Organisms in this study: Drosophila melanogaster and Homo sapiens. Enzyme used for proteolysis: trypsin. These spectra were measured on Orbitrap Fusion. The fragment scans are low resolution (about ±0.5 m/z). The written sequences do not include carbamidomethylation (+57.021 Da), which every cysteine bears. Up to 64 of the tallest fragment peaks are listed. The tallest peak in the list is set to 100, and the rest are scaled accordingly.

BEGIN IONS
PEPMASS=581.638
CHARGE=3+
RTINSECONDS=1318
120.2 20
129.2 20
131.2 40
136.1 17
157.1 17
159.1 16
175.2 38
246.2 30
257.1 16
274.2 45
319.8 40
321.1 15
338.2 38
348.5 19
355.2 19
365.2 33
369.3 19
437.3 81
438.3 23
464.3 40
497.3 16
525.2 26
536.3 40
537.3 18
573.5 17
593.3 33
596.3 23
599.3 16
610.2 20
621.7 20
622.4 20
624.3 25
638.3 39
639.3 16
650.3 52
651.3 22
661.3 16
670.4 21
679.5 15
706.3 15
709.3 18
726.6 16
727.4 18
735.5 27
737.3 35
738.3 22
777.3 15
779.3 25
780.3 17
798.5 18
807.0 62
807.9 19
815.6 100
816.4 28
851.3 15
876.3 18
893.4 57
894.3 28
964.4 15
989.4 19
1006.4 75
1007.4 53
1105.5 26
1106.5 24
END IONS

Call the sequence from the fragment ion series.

The neutral mass calculated from the precursor m/z 581.638 and charge 3+ is 1741.892 Da.

y ions in order from the C-terminus, measured from water plus a proton (19.018):
y1 175.2: +156.2 = R
y2 338.2: +163.0 = Y
y3 437.3: +99.1 = V
y4 536.3: +99.0 = V
y5 650.3: +114.0 = N
y6 779.3: +129.0 = E
y7 893.4: +114.1 = N
y8 1006.4: +113.0 = L/I
y9 1105.5: +99.1 = V
Last y -> MH+ (whole peptide): 637.4 = residues left unassigned

From a start of one proton (1.007), the b ions read from the N-terminal end:
b2 274.2: +273.2 = a gap that may be C(+57.02) + L/I, or S + W (this step gives no order)
b? 638.3: +364.1 = residues left unassigned
b? 737.3: +99.0 = V
b? 964.4: +227.1 = a gap that may be A + R, or K/Q + V, or L/I + N (this step gives no order)

Partial sequence: [273.2 Da][364.1 Da]VLNENVVYR. L = Leu or Ile.

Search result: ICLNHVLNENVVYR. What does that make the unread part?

Gap 273.2 -> IC[Carbamidomethyl] (273.115)
Gap 364.1 -> LNH (364.186)
The whole peptide comes to 1741.893 Da, against 1741.892 measured.

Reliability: 0.99
Peak identities: 136.1 is imm Y, 175.2 is y1, 246.2 is a2, 274.2 is b2, 319.8 is b5^2, 321.1 is y2-NH3, 338.2 is y2, 369.3 is b6^2, 437.3 is y3, 438.3 is y3 M+1, 536.3 is y4, 537.3 is y4 M+1, 610.2 is a5, 621.7 is y10^2, 638.3 is b5, 639.3 is b5 M+1, 650.3 is y5, 651.3 is y5 M+1, 735.5 is y12^2, 737.3 is b6, 738.3 is b6 M+1, 779.3 is y6, 815.6 is y13^2, 893.4 is y7, 894.3 is y7 M+1, 964.4 is b8, 1006.4 is y8, 1007.4 is y8 M+1, 1105.5 is y9